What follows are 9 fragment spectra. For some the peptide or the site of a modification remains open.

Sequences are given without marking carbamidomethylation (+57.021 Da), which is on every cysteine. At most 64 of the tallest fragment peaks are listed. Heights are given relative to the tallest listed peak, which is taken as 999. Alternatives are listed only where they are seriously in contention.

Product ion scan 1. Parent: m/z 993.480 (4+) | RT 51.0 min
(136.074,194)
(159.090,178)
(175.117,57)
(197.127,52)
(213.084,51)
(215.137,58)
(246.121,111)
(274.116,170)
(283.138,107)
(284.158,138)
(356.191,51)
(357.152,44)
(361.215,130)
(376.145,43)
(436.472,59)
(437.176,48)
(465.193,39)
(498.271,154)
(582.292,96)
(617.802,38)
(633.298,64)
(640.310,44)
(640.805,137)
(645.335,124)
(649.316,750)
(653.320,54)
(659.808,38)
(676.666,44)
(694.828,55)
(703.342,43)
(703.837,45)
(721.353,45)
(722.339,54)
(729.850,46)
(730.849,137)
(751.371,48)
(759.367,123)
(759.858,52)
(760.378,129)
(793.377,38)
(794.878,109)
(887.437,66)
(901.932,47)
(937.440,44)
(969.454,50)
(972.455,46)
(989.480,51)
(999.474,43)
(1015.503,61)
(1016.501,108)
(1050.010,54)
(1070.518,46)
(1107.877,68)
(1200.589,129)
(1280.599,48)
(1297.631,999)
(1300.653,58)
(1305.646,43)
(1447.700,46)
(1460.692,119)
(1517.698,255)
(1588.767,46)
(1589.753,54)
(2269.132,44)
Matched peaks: y11 = 1297.631 | y11++ = 649.316 | y13 = 1517.698 | imm(Y) = 136.074 | imm(W) = 159.090 | int(SW) = 274.116 | y4 = 498.271 | b3-H2O = 284.158 | y11-NH3++ = 640.805 | y12++ = 730.849 | y3 = 361.215 | y10 = 1200.589 | y5 = 645.335 | y13++ = 759.367 | y12 = 1460.692 | int(SW-CO) = 246.121 | y14++ = 794.878 | int(PGQ) = 283.138 | y7 = 887.437 | b5-H2O = 633.298 | y8 = 1015.503 | b2 = 215.137 | y1 = 175.117 | y12-NH3++ = 722.339 | b21++ = 1050.010 | b2-H2O = 197.127 | b8-H2O = 989.480 | int(SWY) = 437.176 | y11-NH3 = 1280.599 | y14 = 1588.767 | y19++ = 972.455 | y11-H2O++ = 640.310 | y20-NH3++ = 999.474
Best match: LTSWYLN[+0.9840]QAGGDLGHLASAAAAAAAAGYPGQQQNFHSVR (0.45); LTSWYLNQ[+0.9840]AGGDLGHLASAAAAAAAAGYPGQQQNFHSVR (0.30); LTSWYLNQAGGDLGHLASAAAAAAAAGYPGQQQNFHSVR at M+1 (0.10)
Measured neutral mass: 3969.891 Da

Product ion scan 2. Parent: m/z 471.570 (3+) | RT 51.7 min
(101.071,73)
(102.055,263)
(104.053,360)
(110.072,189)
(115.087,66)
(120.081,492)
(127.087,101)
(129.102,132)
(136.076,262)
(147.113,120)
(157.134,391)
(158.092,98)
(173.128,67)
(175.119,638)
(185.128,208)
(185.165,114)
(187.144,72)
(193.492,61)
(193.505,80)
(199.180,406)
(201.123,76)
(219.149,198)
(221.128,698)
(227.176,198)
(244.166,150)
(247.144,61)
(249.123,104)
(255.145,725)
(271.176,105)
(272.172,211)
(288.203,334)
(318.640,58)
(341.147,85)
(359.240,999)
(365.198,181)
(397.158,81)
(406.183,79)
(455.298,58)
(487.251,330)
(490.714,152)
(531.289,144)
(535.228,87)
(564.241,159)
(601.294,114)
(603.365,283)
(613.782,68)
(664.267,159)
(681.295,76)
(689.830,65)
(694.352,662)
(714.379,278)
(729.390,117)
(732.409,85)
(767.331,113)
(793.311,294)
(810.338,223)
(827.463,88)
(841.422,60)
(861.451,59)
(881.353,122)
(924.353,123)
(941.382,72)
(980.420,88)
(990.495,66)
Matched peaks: y3 = 359.240 | y1 = 175.119 | imm(M) = 104.053 | y2 = 288.203 | b6-NH3 = 793.311 | y5 = 603.365 | imm(E) = 102.055 | b6 = 810.338 | imm(H) = 110.072 | b5-NH3 = 664.267 | b7-NH3 = 924.353 | y2-NH3 = 271.176 | y1-NH3 = 158.092 | b4-NH3 = 535.228 | y6 = 732.409 | b6-NH3++ = 397.158 | b3-NH3 = 406.183 | b5 = 681.295 | b7 = 941.382 | y8 = 990.495 | y7 = 861.451 | y4-NH3 = 455.298
Best match: [+43.0058]-KNHEEEMLALR (0.99)
Molecular formula: C58H97N19O20S
Intensity explained: 37%
Measured neutral mass: 1411.688 Da

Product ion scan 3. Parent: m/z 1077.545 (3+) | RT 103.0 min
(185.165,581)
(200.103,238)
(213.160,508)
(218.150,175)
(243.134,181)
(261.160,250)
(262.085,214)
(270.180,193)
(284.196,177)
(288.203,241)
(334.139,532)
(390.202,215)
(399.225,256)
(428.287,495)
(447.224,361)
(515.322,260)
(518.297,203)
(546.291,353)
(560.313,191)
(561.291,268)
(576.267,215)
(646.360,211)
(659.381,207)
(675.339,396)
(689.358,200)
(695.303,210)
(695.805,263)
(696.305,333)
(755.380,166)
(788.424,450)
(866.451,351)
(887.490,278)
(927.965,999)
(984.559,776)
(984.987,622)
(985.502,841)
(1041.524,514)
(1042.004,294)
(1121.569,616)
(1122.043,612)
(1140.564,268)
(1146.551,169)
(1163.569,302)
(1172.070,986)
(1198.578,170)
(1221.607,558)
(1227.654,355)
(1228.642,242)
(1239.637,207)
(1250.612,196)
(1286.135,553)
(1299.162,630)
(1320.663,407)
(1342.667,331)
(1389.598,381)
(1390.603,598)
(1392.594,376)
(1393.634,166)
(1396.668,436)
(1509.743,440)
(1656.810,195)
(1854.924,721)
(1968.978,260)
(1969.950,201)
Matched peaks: y16++ = 927.965 | b20++ = 1172.070 | y9 = 984.559 | y16 = 1854.924 | y17++ = 984.987 | a2 = 185.165 | y21++ = 1221.607 | y22++ = 1286.135 | int(GEF) = 334.139 | y18++ = 1041.524 | b2 = 213.160 | y4 = 428.287 | b7 = 788.424 | y13 = 1509.743 | y12 = 1396.668 | int(GEFL) = 447.224 | b5 = 546.291 | y23++ = 1342.667 | b20-NH3++ = 1163.569 | b8 = 887.490 | y17 = 1968.978 | y5 = 515.322 | b4 = 399.225 | int(FL) = 261.160 | int(EFL) = 390.202 | int(TC) = 262.085 | y6 = 646.360 | b6 = 659.381 | a5 = 518.297 | y14 = 1656.810 | b3 = 270.180 | int(LE) = 243.134 | y2 = 218.150 | y13++ = 755.380
Best match: LVGEFLEVTCINPTFICDHPQIMSPLAK at M+1 (0.90)
Molecular formula: C145H229N35O42S3
Intensity explained: 58%
Measured neutral mass: 3229.613 Da (M+1 peak)

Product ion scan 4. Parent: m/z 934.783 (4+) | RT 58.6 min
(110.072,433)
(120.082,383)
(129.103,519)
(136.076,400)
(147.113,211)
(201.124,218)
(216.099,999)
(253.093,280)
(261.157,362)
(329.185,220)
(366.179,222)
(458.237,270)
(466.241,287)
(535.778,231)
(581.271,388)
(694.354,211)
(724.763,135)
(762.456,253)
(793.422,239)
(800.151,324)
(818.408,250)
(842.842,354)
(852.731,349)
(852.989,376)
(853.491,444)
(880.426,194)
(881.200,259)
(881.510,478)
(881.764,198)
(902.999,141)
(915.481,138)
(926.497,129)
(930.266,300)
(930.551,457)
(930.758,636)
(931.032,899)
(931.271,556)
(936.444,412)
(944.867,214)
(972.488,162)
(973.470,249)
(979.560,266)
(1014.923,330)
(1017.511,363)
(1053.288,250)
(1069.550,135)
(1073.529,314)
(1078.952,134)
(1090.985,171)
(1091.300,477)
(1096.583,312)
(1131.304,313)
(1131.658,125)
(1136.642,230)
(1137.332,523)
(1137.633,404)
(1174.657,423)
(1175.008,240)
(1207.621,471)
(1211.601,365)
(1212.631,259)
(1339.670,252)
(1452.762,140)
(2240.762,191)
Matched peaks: b2 = 216.099 | y1-H2O = 129.103 | imm(H) = 110.072 | b5 = 581.271 | imm(F) = 120.082 | y10 = 1211.601 | y2 = 261.157 | y27+++ = 1014.923 | y9 = 1096.583 | b4 = 466.241 | y11 = 1339.670 | b7 = 793.422 | y30+++ = 1136.642 | int(IHD) = 366.179 | b3 = 329.185 | y1 = 147.113 | b6 = 694.354 | y12 = 1452.762
Best match: SQIHDIVLVGGSTRIPKIQKLLQDFFNGKELNK (0.90)
Molecular formula: C169H279N47O48
Intensity explained: 30%
Measured neutral mass: 3735.103 Da

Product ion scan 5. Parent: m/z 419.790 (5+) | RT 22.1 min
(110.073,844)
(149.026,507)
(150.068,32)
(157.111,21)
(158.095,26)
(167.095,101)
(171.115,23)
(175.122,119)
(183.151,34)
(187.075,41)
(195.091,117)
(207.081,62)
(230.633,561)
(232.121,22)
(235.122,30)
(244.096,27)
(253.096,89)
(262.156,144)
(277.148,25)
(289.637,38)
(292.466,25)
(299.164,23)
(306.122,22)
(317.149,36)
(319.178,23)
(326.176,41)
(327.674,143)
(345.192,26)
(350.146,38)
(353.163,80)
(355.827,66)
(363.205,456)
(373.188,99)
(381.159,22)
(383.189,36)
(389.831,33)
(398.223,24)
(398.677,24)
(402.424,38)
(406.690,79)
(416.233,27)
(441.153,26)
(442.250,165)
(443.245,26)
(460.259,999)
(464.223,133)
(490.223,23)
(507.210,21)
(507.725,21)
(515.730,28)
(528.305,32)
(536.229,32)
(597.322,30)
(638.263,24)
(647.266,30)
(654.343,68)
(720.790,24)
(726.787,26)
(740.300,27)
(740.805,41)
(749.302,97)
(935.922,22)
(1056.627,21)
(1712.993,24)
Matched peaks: y4 = 460.259 | imm(H) = 110.073 | y4++ = 230.633 | y3 = 363.205 | y4-H2O = 442.250 | y2 = 262.156 | y6++ = 327.674 | y9++ = 464.223 | y1 = 175.122 | int(GH) = 195.091 | int(GH-CO) = 167.095 | int(DH) = 253.096 | y6 = 654.343 | int(GE) = 187.075 | int(PLD) = 326.176 | y7-H2O++ = 383.189 | int(HP) = 235.122 | y5 = 597.322 | int(GEG) = 244.096 | y1-NH3 = 158.095 | y3-H2O = 345.192 | b2-NH3 = 277.148 | y5++ = 299.164 | int(GEGH) = 381.159 | y1-H2O = 157.111
Best match: HRHPLDHDCSGEGHPTSR (0.90)
Molecular formula: C84H127N33O29S
Intensity explained: 70%
Measured neutral mass: 2093.914 Da

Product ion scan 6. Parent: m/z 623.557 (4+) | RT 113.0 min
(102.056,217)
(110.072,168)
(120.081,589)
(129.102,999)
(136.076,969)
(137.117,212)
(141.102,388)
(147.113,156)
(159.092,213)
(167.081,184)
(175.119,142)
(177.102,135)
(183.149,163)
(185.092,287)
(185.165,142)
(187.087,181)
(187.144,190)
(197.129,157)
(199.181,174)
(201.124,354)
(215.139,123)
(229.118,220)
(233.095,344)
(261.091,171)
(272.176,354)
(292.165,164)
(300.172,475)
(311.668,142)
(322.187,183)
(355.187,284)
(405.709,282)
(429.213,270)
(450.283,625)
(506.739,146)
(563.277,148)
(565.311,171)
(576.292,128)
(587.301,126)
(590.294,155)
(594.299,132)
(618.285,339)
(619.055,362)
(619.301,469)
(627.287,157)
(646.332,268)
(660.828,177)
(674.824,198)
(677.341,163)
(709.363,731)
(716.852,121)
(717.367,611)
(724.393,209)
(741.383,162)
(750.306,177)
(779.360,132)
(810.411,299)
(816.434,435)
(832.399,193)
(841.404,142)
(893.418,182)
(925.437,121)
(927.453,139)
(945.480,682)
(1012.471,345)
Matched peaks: y1-H2O = 129.102 | imm(Y) = 136.076 | y6 = 709.363 | y3 = 450.283 | imm(F) = 120.081 | precursor-NH3++++ = 619.301 | precursor-H2O++++ = 619.055 | int(IS) = 201.124 | y9 = 1012.471 | a2 = 233.095 | b10-H2O++ = 618.285 | y7 = 810.411 | y6++ = 355.187 | y7++ = 405.709 | int(DL) = 229.118 | a1 = 102.056 | b11-H2O++ = 674.824 | b14-H2O++ = 832.399 | b6-H2O = 750.306 | b2 = 261.091 | y4 = 565.311 | int(YK) = 292.165 | y12++ = 677.341 | y13++ = 741.383 | b10++ = 627.287 | y1 = 147.113 | y10++ = 563.277 | y9++ = 506.739 | b14++ = 841.404 | y5++ = 311.668 | y8 = 925.437
Best match: EMYKTDLEKDIISDTSGDFRK (0.99)
Molecular formula: C107H171N27O39S
Intensity explained: 56%
Measured neutral mass: 2490.199 Da

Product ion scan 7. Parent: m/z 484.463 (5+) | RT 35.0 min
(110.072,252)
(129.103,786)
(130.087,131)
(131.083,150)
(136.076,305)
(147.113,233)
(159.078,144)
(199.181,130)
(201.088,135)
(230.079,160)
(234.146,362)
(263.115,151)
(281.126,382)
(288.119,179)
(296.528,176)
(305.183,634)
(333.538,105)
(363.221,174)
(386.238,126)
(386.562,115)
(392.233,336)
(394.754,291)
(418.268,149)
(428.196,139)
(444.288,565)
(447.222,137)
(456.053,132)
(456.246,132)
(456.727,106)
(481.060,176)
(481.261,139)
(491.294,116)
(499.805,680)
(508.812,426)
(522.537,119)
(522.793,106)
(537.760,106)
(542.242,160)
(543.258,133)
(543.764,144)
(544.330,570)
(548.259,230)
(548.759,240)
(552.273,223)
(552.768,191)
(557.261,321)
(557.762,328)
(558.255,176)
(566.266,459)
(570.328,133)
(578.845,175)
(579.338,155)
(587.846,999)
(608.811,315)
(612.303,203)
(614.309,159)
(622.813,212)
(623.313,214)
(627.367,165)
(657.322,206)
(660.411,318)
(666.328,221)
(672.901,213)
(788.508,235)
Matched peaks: y11++ = 587.846 | y1-H2O = 129.103 | y9-H2O++ = 499.805 | y3 = 305.183 | y10++ = 544.330 | y8++ = 444.288 | b10++ = 566.266 | y9++ = 508.812 | b2 = 281.126 | y2 = 234.146 | y11+++ = 392.233 | b10-NH3++ = 557.762 | b10-H2O++ = 557.261 | y6 = 660.411 | imm(Y) = 136.076 | y7++ = 394.754 | imm(H) = 110.072 | y7 = 788.508 | y1 = 147.113 | b12++ = 666.328 | b11++ iso1 = 623.313 | y13++ = 672.901 | b11++ = 622.813 | b12-H2O++ = 657.322 | int(SAE) = 288.119 | precursor-NH3^5 = 481.060 | y8+++ = 296.528 | y11-H2O++ = 578.845 | y10+++ = 363.221 | b4 = 542.242 | y11-NH3++ = 579.338 | b2-H2O = 263.115 | int(SA-CO) = 131.083 | y4 = 418.268 | int(SA) = 159.078 | b3 = 428.196 | precursor-NH3^5 iso1 = 481.261 | b8-H2O++ = 447.222 | int(AE) = 201.088 | y1-NH3 = 130.087 | y7-NH3++ = 386.238 | b9++ = 537.760
Best match: [+42.0106]-THFNKGPSYGLSAEVKNKIASK (0.99)
Molecular formula: C108H172N30O33
Intensity explained: 78%
Measured neutral mass: 2417.279 Da

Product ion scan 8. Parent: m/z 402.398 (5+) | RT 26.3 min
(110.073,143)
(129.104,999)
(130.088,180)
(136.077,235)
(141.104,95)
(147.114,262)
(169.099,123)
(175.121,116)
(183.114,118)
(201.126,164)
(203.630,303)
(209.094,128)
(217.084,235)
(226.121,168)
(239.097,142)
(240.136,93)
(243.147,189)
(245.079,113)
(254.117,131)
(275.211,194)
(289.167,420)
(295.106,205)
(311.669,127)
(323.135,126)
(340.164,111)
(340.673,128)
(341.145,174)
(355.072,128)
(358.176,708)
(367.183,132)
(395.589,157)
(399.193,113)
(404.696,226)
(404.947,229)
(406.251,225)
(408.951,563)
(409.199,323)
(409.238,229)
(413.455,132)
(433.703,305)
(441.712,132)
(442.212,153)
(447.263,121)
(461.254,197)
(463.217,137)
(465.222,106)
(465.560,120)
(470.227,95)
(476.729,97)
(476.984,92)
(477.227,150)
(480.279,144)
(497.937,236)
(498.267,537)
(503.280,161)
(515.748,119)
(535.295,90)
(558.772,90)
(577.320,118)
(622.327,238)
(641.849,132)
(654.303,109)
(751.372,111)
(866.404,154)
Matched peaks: y1-H2O = 129.104 | b3 = 358.176 | y7++ = 433.703 | y3++ = 203.630 | y1 = 147.114 | y5 = 622.327 | imm(Y) = 136.077 | y3 = 406.251 | y2 = 275.211 | b2 = 243.147 | y1-NH3 = 130.088 | b3-NH3 = 341.145 | b2-NH3 = 226.121 | y7 = 866.404 | imm(H) = 110.073 | y6-H2O++ = 367.183 | y5++ = 311.669 | y11+++ iso1 = 465.560 | b3-H2O = 340.164 | y6 = 751.372 | y11+++ = 465.222 | y4 = 535.295 | y9++ = 558.772
Best match: NKDEKYNHIDESEMKK (0.99)
Molecular formula: C84H134N24O31S
Intensity explained: 43%
Measured neutral mass: 2006.954 Da

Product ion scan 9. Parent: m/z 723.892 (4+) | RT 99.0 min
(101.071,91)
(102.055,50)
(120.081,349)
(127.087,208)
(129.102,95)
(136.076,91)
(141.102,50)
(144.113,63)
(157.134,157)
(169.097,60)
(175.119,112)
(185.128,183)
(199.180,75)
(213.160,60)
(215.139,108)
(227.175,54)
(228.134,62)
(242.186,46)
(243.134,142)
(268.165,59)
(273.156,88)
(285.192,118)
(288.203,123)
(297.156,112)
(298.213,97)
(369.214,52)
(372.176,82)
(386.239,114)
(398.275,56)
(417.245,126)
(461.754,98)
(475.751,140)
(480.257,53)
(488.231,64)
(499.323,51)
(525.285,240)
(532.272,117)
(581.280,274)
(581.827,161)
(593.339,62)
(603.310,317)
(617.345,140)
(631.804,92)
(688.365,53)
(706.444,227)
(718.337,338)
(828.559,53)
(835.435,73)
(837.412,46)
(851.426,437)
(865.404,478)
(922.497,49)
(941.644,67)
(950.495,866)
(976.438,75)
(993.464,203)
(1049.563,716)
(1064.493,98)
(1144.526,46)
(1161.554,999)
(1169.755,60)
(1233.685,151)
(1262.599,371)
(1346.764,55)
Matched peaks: y10 = 1161.554 | b9 = 950.495 | b10 = 1049.563 | y7 = 865.404 | b8 = 851.426 | y11 = 1262.599 | imm(F) = 120.081 | y6 = 718.337 | y5 = 603.310 | y10++ = 581.280 | b10++ = 525.285 | y8 = 993.464 | b2 = 185.128 | b11++ = 581.827 | a2 = 157.134 | b12 = 1233.685 | int(LE) = 243.134 | b9++ = 475.751 | b12++ = 617.345 | y3 = 417.245 | y2 = 288.203 | int(LK[+43.0058]) = 285.192 | y4 = 532.272 | int(LK[+43.0058]T) = 386.239 | y1 = 175.119 | int(PAQ) = 297.156 | int(LT) = 215.139 | y9 = 1064.493 | int(LAL) = 298.213 | y11++ = 631.804 | imm(Q) = 101.071 | int(K[+43.0058]T) = 273.156 | int(LEE) = 372.176 | int(LL-CO) = 199.180 | y8-NH3 = 976.438 | y8-H2O++ = 488.231 | b6 = 593.339 | int(VL) = 213.160 | int(PA) = 169.097 | b3-H2O = 268.165 | int(LLK[+43.0058]) = 398.275 | b13 = 1346.764 | int(LL) = 227.175 | b5 = 480.257 | int(LLK[+43.0058]T) = 499.323 | int(PA-CO) = 141.102 | imm(E) = 102.055 | y16++ = 922.497 | y10-NH3 = 1144.526
Best match: ALTGHLEEVVLALLK[+43.0058]TPAQFDADELR (0.99)
Molecular formula: C129H210N34O41
Intensity explained: 88%
Measured neutral mass: 2891.539 Da

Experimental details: Species sampled: Homo sapiens. Protein digestion was performed with trypsin. Fragmentation method: HCD.